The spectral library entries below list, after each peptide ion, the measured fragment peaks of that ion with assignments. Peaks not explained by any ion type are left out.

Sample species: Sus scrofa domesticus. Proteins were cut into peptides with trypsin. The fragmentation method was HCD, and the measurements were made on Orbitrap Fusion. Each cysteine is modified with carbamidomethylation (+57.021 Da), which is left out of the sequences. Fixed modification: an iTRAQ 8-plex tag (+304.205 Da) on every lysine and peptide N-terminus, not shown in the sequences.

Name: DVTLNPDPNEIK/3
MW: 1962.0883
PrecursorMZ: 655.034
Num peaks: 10
305.207 38 tag ion
420.235 33 b1
451.313 100 y1
519.302 17 b2
564.398 20 y2
602.344 18 b3-H2O
620.348 20 b3
733.435 14 b4
847.480 21 b5
904.543 16 y5
ID confidence: high, 99%